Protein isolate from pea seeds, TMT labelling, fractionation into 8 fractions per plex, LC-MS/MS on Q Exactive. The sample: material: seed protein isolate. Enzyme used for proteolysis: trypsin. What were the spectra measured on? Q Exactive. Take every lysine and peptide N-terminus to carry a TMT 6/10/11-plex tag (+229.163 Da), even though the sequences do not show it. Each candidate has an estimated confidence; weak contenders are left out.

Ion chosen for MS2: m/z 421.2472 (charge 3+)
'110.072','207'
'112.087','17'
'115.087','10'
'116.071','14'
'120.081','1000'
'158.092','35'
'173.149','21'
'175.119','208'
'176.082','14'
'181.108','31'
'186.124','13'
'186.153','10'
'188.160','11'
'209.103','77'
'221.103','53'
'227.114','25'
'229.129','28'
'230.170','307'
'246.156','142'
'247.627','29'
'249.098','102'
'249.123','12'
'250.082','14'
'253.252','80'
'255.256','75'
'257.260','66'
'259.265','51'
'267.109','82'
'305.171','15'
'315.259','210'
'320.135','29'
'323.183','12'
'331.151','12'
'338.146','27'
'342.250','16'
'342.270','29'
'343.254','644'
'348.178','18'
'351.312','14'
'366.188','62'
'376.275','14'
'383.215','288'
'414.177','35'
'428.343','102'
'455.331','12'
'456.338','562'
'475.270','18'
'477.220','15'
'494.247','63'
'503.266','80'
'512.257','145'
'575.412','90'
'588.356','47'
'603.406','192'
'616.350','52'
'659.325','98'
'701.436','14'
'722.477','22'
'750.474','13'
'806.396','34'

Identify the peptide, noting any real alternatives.
LLFFEHAR 0.99

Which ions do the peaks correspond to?
120.081: imm(F); 343.254: b1; 456.338: b2; 230.170: intact tag; 383.215: y3; 315.259: a1; 175.119: y1; 110.072: imm(H); 603.406: b3; 512.257: y4; 246.156: y2; 249.098: internal EH-H2O; 428.343: a2; 659.325: y5; 575.412: a3; 267.109: internal EH; 209.103: internal HA; 494.247: y4-H2O; 366.188: y3-NH3; 158.092: y1-NH3; 414.177: internal FEH; 806.396: y6; 181.108: internal HA-CO; 247.627: y4-H2O²⁺; 320.135: internal EHA-H2O; 229.129: y2-NH3; 338.146: internal EHA; 722.477: a4; 112.087: imm(R-NH3); 750.474: b4

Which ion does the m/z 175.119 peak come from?
For m/z 175.119, the assignment is y1: the last residue (R), charge 1+.